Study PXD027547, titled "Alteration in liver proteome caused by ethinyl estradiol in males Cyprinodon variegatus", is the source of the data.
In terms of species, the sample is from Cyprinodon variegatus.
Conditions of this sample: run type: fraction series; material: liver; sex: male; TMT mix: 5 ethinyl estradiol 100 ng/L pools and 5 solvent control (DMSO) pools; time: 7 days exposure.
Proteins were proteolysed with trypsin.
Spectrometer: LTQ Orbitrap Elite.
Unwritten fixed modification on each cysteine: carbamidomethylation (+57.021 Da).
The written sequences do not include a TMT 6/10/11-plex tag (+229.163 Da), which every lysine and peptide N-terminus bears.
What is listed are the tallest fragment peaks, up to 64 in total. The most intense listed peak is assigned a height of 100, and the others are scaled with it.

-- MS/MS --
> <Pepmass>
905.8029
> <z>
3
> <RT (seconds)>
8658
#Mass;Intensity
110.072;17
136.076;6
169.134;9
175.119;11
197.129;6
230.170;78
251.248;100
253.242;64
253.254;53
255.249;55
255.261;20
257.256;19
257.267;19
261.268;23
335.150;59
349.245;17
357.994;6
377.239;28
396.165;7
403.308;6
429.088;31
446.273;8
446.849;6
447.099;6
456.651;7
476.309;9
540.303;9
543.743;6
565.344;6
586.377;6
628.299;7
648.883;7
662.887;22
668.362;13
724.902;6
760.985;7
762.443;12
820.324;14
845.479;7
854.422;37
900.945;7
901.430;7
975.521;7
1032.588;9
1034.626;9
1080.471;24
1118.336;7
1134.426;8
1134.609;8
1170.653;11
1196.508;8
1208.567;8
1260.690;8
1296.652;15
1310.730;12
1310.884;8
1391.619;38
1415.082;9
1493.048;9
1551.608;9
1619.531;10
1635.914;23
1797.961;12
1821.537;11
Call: FYQADLKPVDFIGSPEDCR (prob. 99%)
Mods: only the fixed ones
Monoisotopic mass: 2714.3780 Da
Precursor mass error: +3.3 ppm
Intensity explained: 35%
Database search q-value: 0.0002
Protein match: Leukocyte elastase inhibitor (A0A3Q2CFD5)
Labelled peaks: 230.170 tag ion, 335.150 y2, 1391.619 y12, 854.422 b5, 377.239 b1, 1080.471 y9, 1635.914 b10, 662.887 b7²⁺, 349.245 a1, 820.324 y7, 668.362 b3, 175.119 y1, 540.303 b2, 136.076 imm Y, 586.377 int DLK